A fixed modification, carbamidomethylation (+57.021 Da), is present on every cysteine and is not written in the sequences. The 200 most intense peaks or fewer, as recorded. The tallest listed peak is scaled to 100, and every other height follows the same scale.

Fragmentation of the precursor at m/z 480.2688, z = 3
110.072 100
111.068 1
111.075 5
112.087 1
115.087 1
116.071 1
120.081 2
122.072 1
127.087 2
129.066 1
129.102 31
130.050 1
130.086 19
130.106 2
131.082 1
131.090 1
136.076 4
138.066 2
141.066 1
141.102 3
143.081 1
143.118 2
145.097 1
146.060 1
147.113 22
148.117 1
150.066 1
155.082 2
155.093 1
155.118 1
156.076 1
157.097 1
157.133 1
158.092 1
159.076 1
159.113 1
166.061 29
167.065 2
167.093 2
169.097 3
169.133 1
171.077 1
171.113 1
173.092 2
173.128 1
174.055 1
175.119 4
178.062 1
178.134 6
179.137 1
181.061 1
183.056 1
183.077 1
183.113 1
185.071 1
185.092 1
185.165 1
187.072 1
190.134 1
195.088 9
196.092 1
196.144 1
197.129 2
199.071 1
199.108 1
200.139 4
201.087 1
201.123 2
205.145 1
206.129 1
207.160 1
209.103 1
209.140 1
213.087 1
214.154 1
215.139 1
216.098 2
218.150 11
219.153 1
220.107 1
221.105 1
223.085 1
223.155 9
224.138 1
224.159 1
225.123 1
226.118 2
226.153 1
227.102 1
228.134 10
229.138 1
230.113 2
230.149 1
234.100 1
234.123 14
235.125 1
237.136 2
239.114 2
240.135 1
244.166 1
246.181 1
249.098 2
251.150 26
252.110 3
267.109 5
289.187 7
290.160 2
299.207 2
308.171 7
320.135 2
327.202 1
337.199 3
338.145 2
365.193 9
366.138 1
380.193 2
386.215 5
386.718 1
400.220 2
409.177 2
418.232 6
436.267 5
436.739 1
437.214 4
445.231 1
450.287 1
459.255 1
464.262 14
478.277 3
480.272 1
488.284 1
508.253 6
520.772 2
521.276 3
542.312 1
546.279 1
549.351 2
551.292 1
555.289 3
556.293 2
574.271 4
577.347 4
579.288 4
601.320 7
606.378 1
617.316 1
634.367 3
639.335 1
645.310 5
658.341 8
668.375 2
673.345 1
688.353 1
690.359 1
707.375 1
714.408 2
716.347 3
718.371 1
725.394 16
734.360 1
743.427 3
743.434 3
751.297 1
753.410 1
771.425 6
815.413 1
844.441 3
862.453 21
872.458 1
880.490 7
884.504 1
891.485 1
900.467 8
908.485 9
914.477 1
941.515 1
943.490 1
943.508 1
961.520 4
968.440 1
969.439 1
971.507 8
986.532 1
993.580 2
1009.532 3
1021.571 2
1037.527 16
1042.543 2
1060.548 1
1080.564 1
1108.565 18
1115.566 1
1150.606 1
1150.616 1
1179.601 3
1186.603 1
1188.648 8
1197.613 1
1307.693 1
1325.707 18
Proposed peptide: IHGGLVHGLHEAAK
Chance of being right: 99%
Calculated monoisotopic mass: 1437.7841 Da | Share of listed intensity explained: 60% | Bonds covered: 13 of 13 | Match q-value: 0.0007 | Cleavage: one end was not made by the enzyme | Order not fixed by the main ion series: none
Peak labels:
m/z 110.072: imm(H)
m/z 129.102: y1-H2O
m/z 251.150: b2
m/z 147.113: y1
m/z 862.453: y8
m/z 130.086: y1-NH3
m/z 1325.707: y13
m/z 725.394: y7
m/z 218.150: y2
m/z 228.134: int GGL
m/z 223.155: a2
m/z 365.193: b4
m/z 195.088: int HG
m/z 1188.648: y12
m/z 289.187: y3
m/z 308.171: b3
m/z 771.425: b8
m/z 418.232: y4
m/z 267.109: int HE
m/z 111.075: imm(H) M+1
m/z 386.215: b8++
m/z 437.214: int GLHE
m/z 961.520: y9
m/z 200.139: y2-H2O
m/z 577.347: b6
m/z 478.277: b5
m/z 743.434: a8
m/z 337.199: a4
m/z 252.110: int HGG
m/z 555.289: y5
m/z 844.441: y8-H2O
m/z 320.135: int HEA-H2O
m/z 668.375: y6
m/z 290.160: b3-H2O
m/z 338.145: int HEA
m/z 1021.571: b10
m/z 237.136: int VH
m/z 400.220: y4-H2O
m/z 143.118: int GL-CO
m/z 714.408: b7
m/z 130.106: y1-H2O M+1
m/z 556.293: y5 M+1
m/z 993.580: a10
m/z 173.092: int EA-CO
m/z 380.193: int LHE
m/z 201.123: y2-NH3
m/z 239.114: int HE-CO
m/z 167.093: int HG-CO
m/z 249.098: int HE-H2O
m/z 549.351: a6
m/z 386.718: b8++ M+1
m/z 209.140: int VH-CO
m/z 445.231: int HGLH
m/z 201.087: int EA
m/z 115.087: int AA-CO
m/z 171.113: int GL
m/z 943.508: y9-H2O
m/z 1307.693: y13-H2O
m/z 327.202: int GGLV
m/z 219.153: y2 M+1
m/z 148.117: y1 M+1
m/z 131.090: y1-NH3 M+1
m/z 224.159: a2 M+1
m/z 480.272: precursor+++
m/z 229.138: int GGL M+1
m/z 884.504: b9
m/z 143.081: int AA
m/z 1150.606: b11
m/z 145.097: y3++
m/z 183.077: int EA-H2O
m/z 196.092: int HG M+1
m/z 753.410: b8-H2O

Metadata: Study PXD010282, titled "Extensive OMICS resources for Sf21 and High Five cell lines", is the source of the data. Species listed for the study: Spodoptera frugiperda and Trichoplusia ni. Sample details: strain: Sf21; material: cells; extract: tryptic peptides, high pH reversed-phase prefractionated; method: MaxQuant Andromeda peak list, HCD FTMS. Digestion was done with trypsin. These are deconvoluted peaks, so an ion of higher charge, the precursor included, can appear at its 1+ m/z.